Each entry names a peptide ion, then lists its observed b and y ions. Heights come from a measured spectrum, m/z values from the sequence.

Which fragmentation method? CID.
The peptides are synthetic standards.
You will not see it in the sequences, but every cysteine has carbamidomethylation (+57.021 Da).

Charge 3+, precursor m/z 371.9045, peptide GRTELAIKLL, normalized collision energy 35
132.102 9 y1
158.092 9 b3^2
187.144 3 y3^2
214.130 1 b2
222.614 2 b4^2
243.686 14 y4^2
245.186 3 y2
279.156 63 b5^2
279.205 63 y5^2
314.674 84 b6^2
315.178 84 b3
335.747 13 y6^2
371.216 1 b7^2
373.281 1 y3
400.268 1 y7^2
435.264 1 b8^2
444.220 13 b4
450.792 1 y8^2
486.365 67 y4
491.806 13 b9^2
528.842 1 y9^2
557.304 100 b5
557.402 100 y5
628.341 8 b6
670.486 1 y6
741.425 1 b7
799.529 1 y7
869.520 1 b8

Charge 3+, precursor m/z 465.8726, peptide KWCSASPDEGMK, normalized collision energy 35
139.580 1 y2^2
147.113 3 y1
158.094 1 b2^2
238.110 1 b3^2
281.626 6 b4^2
290.126 1 y5^2
315.182 3 b2
317.144 31 b5^2
335.175 5 y3
338.652 79 y6^2
360.660 100 b6^2
382.168 47 y7^2
409.187 6 b7^2
417.687 5 y8^2
464.217 1 y4
475.212 5 b3
531.221 1 b9^2
541.218 3 y10^2
559.732 1 b10^2
562.244 5 b4
579.244 5 y5
625.252 11 b11^2
633.281 40 b5
634.258 12 y11^2
676.297 82 y6
720.313 27 b6
763.329 37 y7
817.366 1 b7
834.366 3 y8
921.398 1 y9
932.393 1 b8

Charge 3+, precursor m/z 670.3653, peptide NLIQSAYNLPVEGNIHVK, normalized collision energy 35
228.134 6 b2
246.181 1 y2
248.666 1 y4^2
305.687 1 y5^2
341.218 14 b3
383.240 1 y3
398.719 1 y7^2
448.253 1 y8^2
469.277 2 b4
496.780 7 y9^2
553.322 3 y10^2
556.309 2 b5
610.343 1 y11^2
610.367 1 y5
627.346 2 b6
691.875 9 y12^2
727.394 5 y13^2
770.910 14 y14^2
790.409 1 b7
796.431 3 y7
834.939 73 y15^2
882.457 4 b16^2
891.481 100 y16^2
895.500 1 y8
904.452 4 b8
948.023 1 y17^2
992.552 6 y9
1017.536 3 b9
1105.636 1 y10
1114.589 1 b10
1213.658 1 b11
1219.679 1 y11
1399.722 1 b13

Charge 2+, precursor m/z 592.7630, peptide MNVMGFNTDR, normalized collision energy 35
175.119 2 y1
246.091 36 b2
290.146 3 y2
345.159 61 b3
355.167 1 y6^2
391.194 6 y3
420.687 1 y7^2
470.221 9 y8^2
476.200 18 b4
505.237 21 y4
527.243 5 y9^2
533.221 7 b5
652.305 20 y5
680.289 8 b6
709.326 98 y6
794.332 3 b7
840.367 100 y7
895.380 2 b8
939.435 48 y8
1010.407 4 b9
1053.478 7 y9

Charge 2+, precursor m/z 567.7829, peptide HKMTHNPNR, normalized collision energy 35
175.119 7 y1
249.628 1 b4^2
266.161 1 b2
289.162 1 y2
318.158 1 b5^2
319.162 1 y5^2
375.179 1 b6^2
386.215 1 y3
397.202 1 b3
435.206 1 y7^2
498.249 34 b4
499.253 7 y8^2
500.258 1 y4
635.308 1 b5
637.316 100 y5
738.364 1 y6
749.351 2 b6
846.404 1 b7
869.405 1 y7
960.447 6 b8
997.500 1 y8

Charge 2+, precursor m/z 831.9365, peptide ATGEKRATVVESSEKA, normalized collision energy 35
347.193 2 y3
359.156 1 b4
434.225 2 y4
487.251 1 b5
507.291 2 b10^2
510.764 1 y10^2
521.257 11 y5
571.812 4 b11^2
615.328 3 b12^2
643.352 5 b6
650.299 12 y6
652.862 15 y12^2
658.844 3 b13^2
714.389 24 b7
717.383 2 y13^2
723.365 30 b14^2
745.894 4 y14^2
749.368 9 y7
787.413 100 b15^2
796.418 22 y15^2
815.437 7 b8
848.436 2 y8
914.505 14 b9
949.484 2 y9
1013.574 25 b10
1020.521 3 y10
1142.616 34 b11
1176.622 2 y11
1229.648 5 b12
1304.717 1 y12
1316.680 5 b13
1445.723 20 b14
1490.781 1 y14

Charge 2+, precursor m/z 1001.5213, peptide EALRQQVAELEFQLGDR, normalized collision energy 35
314.171 1 b3
347.167 3 y3
460.251 9 y4
470.272 14 b4
489.256 1 y8^2
513.272 2 b9^2
553.777 2 y9^2
588.310 8 y5
589.296 2 y10^2
598.331 6 b5
634.336 5 b11^2
638.830 1 y11^2
726.389 9 b6
735.378 77 y6
825.458 11 b7
828.441 6 b14^2
844.939 11 y14^2
864.421 17 y7
896.495 15 b8
901.481 12 y15^2
914.465 5 b16^2
937.000 100 y16^2
977.505 56 y8
1025.537 44 b9
1106.548 17 y9
1138.621 19 b10
1177.585 43 y10
1267.664 52 b11
1276.653 22 y11
1404.712 11 y12
1414.733 10 b12
1532.770 16 y13
1542.791 8 b13
1655.875 5 b14
1712.897 4 b15
1827.924 50 b16

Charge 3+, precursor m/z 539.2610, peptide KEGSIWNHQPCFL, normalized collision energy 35
158.087 1 b3^2
258.145 1 b2
279.170 7 y2
315.166 1 b3
351.184 1 b6^2
401.189 1 y6^2
402.198 1 b4
408.206 1 b7^2
439.201 1 y3
458.211 1 y7^2
476.735 1 b8^2
515.282 1 b5
540.765 1 b9^2
551.250 1 y8^2
589.291 2 b10^2
607.792 1 y9^2
651.308 1 y10^2
664.312 1 y5
669.306 51 b11^2
701.362 1 b6
742.841 100 b12^2
801.371 1 y6
815.405 1 b7
915.414 1 y7
952.464 1 b8
1080.522 1 b9
1101.493 1 y8

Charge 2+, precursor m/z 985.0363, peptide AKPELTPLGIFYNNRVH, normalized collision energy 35
297.192 1 b3
411.246 1 y3
426.235 1 b4
454.266 1 b9^2
525.289 2 y4
539.319 1 b5
560.288 1 y9^2
584.342 1 b11^2
639.332 3 y5
640.366 6 b6
665.357 5 y11^2
715.881 3 y12^2
737.419 1 b7
772.423 2 y13^2
802.395 7 y6
836.944 1 y14^2
850.503 3 b8
857.967 4 b15^2
885.470 100 y15^2
907.502 24 b16^2
907.525 24 b9
949.464 17 y7
949.518 17 y16^2

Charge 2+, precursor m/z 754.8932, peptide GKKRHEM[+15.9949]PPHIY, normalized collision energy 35
295.165 1 y2
432.224 5 y3
470.320 6 b4
529.277 2 y4
539.285 1 b9^2
607.379 5 b5
607.814 38 b10^2
626.330 46 y5
662.335 4 y10^2
664.356 100 b11^2
726.382 4 y11^2
736.421 20 b6
773.365 16 y6
883.457 37 b7
902.408 1 y7
980.509 1 b8
1039.467 4 y8
1195.568 2 y9
1323.663 1 y10

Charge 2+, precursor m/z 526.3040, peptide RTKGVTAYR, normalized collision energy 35
175.119 100 y1
222.140 2 b4^2
258.156 3 b2
305.171 3 y5^2
322.198 79 b6^2
338.182 9 y2
357.716 25 b7^2
386.251 20 b3
409.219 5 y3
439.248 14 b8^2
443.272 10 b4
448.253 13 y8^2
510.267 47 y4
542.341 42 b5
609.336 8 y5
643.389 7 b6
666.357 6 y6
714.426 38 b7
794.452 3 y7
877.489 88 b8
895.500 51 y8

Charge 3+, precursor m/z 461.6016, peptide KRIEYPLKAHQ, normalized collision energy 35
143.105 1 b2^2
147.076 18 y1
178.090 1 y3^2
242.137 2 y4^2
264.169 1 b4^2
284.135 5 y2
285.203 2 b2
298.679 2 y5^2
345.700 16 b5^2
347.206 27 y6^2
355.172 10 y3
394.227 19 b6^2
398.287 5 b3
428.737 50 y7^2
483.267 20 y4
493.259 2 y8^2
514.816 7 b8^2
527.330 39 b4
549.801 2 y9^2
550.335 8 b9^2
596.352 26 y5
618.864 100 b10^2
627.851 87 y10^2
690.393 26 b5
693.404 18 y6
787.446 1 b6
856.468 1 y7
900.530 5 b7
1028.625 2 b8
1098.594 1 y9
1099.662 1 b9